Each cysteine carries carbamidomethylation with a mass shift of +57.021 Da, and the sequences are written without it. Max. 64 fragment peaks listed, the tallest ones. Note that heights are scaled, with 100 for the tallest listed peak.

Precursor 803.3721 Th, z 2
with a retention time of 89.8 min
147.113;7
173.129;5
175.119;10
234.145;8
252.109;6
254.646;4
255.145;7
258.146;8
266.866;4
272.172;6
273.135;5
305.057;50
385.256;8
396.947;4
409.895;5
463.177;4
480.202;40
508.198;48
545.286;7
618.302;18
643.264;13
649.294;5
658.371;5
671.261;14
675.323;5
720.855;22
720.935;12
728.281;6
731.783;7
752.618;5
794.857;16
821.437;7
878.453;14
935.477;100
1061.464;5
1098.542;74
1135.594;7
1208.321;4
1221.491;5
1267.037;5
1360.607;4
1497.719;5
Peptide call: CIN(-nh3)HYGGYLCLPR [low]
What each peak is: 935.477 y8, 1098.542 y9, 508.198 b4, 480.202 a4, 618.302 y10^2+, 794.857 parent-17^2+, 878.453 y7, 671.261 b5, 643.264 a5, 175.119 y1, 385.256 y3, 821.437 y6, 545.286 y4, 255.145 y2-17, 272.172 y2, 728.281 b6, 1221.491 b10, 658.371 y5

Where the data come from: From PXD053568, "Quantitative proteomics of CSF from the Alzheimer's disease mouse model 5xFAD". The sample was taken from Mus musculus. Sample details: material: cerebrospinal fluid. Digestion protease: trypsin. Spectra from Q Exactive HF, fragmentation method HCD.